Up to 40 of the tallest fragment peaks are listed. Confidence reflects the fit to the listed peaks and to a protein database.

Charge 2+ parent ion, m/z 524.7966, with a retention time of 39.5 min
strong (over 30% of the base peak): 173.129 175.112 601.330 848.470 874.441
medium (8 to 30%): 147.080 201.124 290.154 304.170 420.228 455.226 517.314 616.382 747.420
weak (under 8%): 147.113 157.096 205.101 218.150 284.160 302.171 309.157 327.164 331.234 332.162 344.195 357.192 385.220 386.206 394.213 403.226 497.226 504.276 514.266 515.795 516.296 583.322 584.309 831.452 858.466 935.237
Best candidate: SLTMVWLAK
Est. probability: 0.99
Elemental formula: C49H81N11O12S; Calculated monoisotopic mass: 1047.5787 Da; Share of listed intensity explained: 35%; Cleavages seen: 7 of 8; Protein: Type I restriction enzyme endonuclease subunit (hsdR, A0A0D8FU28); Residues: 281-289; Protein's organism: Ferrimicrobium acidiphilum; Precursor neutral mass: 1047.579 Da
Labelled peaks:
147.113,y1
173.129,a2
201.124,b2
218.150,y2
284.160,b3-H2O
302.171,b3
331.234,y3
332.162,internal-TMV
514.266,b5-H2O
515.795,precursor-H2O++
516.296,precursor-H2O++ isotope
517.314,y4
616.382,y5
747.420,y6
848.470,y7

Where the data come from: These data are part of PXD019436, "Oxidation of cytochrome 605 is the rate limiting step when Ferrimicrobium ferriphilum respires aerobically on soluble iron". The sample derives from Ferrimicrobium acidiphilum DSM 19497. Experimental condition: strain: DSM 19497; material: cells. Cleaved with trypsin. The fragmentation method was HCD, and the measurements were made on Orbitrap Fusion.